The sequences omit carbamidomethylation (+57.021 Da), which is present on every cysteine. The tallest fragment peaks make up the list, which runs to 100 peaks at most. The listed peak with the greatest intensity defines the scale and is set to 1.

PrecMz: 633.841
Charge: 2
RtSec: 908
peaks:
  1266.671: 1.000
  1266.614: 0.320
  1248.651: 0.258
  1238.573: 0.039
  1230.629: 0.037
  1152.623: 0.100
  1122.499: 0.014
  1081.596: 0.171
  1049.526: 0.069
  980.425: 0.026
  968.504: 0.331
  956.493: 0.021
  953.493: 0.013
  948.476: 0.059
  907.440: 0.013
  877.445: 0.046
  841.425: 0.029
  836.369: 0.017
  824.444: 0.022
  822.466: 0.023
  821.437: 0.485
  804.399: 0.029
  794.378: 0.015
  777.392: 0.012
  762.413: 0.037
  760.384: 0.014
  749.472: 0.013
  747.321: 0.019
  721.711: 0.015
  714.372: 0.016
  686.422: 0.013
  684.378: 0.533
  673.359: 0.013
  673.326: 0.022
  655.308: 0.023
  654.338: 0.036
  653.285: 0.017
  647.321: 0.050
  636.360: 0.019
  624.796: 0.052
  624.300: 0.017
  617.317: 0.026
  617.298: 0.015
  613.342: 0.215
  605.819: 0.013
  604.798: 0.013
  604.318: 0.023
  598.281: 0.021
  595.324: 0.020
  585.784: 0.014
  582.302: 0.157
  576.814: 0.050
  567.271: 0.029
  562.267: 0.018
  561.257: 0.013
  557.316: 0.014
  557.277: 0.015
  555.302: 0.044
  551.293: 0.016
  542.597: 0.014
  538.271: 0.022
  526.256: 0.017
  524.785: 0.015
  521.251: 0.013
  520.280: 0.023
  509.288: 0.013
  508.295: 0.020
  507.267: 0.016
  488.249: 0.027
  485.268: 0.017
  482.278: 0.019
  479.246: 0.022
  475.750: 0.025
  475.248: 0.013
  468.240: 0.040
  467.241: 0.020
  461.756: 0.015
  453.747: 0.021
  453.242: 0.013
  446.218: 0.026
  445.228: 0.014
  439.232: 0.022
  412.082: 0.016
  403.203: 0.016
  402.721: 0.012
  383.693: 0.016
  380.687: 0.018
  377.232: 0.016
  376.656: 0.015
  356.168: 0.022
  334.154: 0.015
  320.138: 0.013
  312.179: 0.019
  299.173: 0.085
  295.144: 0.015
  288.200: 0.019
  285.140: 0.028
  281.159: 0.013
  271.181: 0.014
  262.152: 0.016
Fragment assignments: {"y(2) +HR": 312.179, "y(5) +STL": 613.342, "y(6) +A": 684.378, "y(7) +H": 821.437, "y(8) +F": 968.504, "y(9) +L": 1081.596, "y(10) +A": 1152.623, "y(10)^2": 576.814, "b(3) +NAL": 299.173, "b(6) +FHA": 654.338, "y(4)-H2O": 508.295, "y(4)-NH3": 509.288, "y(5)-H2O": 595.324, "y(7)-NH3": 804.399, "y(8)-H2O^2": 475.750, "b(3)-H2O": 281.159, "b(10)-NH3^2": 538.271, "a(3)": 271.181, "precursor": 1266.671, "internal STLH": 439.232}
Possible peptides:
1) NALFHASTLHR [99%]
Chemical formula: C56H87N19O15; Cleavages seen: 7 of 10; Protein match: Eukaryotic translation initiation factor 3 subunit A (Eif3a, P23116); Location: 288-298; Species: Mus musculus; Neutral mass: 1265.667 Da; Cleavage: one end was not made by the enzyme; Order taken from the database: S7-L9, H10-R11

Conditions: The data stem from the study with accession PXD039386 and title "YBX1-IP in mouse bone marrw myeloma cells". The sample was obtained from Mus musculus. Sample conditions: material: bone marrow myeloma cells; treatment: immunoprecipitation with anti-YBX1 antibody; extract: YBX1 immunoprecipitate, in-gel trypsin digest. Digested with trypsin. Measured on Q Exactive HF (CID).